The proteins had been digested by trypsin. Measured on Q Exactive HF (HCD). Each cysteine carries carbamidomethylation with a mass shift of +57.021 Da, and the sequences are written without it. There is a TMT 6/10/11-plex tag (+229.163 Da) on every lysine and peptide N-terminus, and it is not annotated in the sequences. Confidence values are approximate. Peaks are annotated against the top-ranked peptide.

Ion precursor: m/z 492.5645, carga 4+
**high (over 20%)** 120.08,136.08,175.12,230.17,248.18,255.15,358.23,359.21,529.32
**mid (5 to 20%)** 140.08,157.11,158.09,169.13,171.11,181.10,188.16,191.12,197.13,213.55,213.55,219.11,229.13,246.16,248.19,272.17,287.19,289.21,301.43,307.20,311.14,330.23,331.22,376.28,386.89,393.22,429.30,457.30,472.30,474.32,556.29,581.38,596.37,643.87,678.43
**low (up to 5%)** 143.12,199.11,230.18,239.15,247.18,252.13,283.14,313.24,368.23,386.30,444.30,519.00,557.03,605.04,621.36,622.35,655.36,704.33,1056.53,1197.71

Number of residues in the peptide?
A total of 14 residues.

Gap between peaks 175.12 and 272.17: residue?
Subtraction gives 97.05, which matches the residue mass of proline (P) (97.05).

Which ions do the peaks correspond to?
m/z 175.12: y1
m/z 272.17: y2
m/z 581.38: y5
m/z 287.19: b1
m/z 358.23: b2
m/z 457.30: b3
m/z 307.20: b4++
m/z 157.11: y1-H2O
m/z 158.09: y1-NH3
m/z 255.15: y2-NH3
m/z 368.23: y3-NH3
m/z 596.37: b4-NH3
m/z 330.23: a2
m/z 429.30: a3
m/z 120.08: Imm-F
m/z 230.17: tag ion

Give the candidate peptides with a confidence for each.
{"GAVRPTAFKPVLPR": 0.99}

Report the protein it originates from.
Leucine zipper putative tumor suppressor 1 (Lzts1, P60853), residues 120 to 133.

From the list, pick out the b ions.
b1, b2, b3 and b4.

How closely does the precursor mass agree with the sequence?
That is an error of +2.2 ppm, since the calculated m/z is 492.5634.

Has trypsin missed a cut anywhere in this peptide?
No missed sites.